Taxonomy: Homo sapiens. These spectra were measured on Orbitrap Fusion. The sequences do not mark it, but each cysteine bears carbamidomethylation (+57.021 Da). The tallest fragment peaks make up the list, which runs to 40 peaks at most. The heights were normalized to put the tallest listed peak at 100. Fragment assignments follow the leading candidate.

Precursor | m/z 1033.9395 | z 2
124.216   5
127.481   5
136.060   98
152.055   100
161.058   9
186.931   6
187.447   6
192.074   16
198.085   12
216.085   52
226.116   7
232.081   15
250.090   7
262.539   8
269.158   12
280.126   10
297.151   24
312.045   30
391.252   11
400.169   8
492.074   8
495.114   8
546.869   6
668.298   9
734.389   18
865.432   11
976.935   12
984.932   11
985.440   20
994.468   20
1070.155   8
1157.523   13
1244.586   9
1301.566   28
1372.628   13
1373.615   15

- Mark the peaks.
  {"y3 +HVK(+8)": 391.252, "y6 +TNQ": 734.389, "y7 +M": 865.432, "y8 +E": 994.468, "y9 +Y": 1157.523, "y10 +S": 1244.586, "y11 +G": 1301.566, "y12 +A": 1372.628, "b2-H3PO4": 198.085, "b3-H3PO4": 297.151, "b7-H3PO4": 668.298, "prec-H3PO4++": 984.932, "prec-H3PO4++ iso1": 985.440, "y12 iso1": 1373.615}

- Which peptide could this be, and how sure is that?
  S(ph)QVNGEAGSYEMTNQHVK(+8)
Est. probability: 0.99

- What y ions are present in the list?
  y3, y6, y7, y8, y9, y10, y11 and y12.